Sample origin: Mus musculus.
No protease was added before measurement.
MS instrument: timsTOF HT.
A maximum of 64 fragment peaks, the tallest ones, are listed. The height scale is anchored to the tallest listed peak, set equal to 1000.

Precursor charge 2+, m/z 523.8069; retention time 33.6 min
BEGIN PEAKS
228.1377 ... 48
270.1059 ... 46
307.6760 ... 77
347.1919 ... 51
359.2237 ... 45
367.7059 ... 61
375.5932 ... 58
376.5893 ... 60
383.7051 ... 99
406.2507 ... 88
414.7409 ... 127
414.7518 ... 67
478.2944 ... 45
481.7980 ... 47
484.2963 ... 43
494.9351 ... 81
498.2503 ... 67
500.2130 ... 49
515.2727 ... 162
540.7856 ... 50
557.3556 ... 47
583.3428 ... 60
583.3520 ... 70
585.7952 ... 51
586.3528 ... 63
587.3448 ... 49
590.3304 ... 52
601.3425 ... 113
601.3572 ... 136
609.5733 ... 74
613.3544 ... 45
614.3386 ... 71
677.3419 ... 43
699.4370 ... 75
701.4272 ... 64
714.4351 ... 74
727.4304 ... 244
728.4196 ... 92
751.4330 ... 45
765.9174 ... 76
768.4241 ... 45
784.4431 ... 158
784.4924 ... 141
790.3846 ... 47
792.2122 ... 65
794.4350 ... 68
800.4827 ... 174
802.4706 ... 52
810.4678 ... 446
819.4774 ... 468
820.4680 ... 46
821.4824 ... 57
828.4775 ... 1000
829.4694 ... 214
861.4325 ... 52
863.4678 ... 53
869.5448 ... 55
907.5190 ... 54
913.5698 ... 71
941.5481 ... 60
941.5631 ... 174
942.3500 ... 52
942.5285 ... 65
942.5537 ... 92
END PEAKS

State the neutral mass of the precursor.
Result 1045.599 Da; calc: (m/z − 1.00728) × 2.

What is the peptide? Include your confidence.
NIMRVLTIS (prob. 99%)

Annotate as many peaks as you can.
228.14 = b2+, 307.68 = b5++, 414.74 = b7++, 498.25 = b4-NH3+, 515.27 = b4+, 699.44 = a6+, 727.43 = b6+, 800.48 = a7+, 810.47 = b7-H2O+, 819.48 = y7+, 828.48 = b7+, 913.57 = a8+, 941.56 = b8+

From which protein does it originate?
Pyruvate kinase PKLR (Pklr, P53657), residues 566 to 574.

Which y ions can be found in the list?
y7.

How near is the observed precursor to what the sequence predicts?
Theoretical m/z = 523.8050, thus error = +3.7 ppm.

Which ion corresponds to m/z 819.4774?
m/z 819.4774 is labelled y7+, which refers to the last 7 residues (MRVLTIS), charge 1+.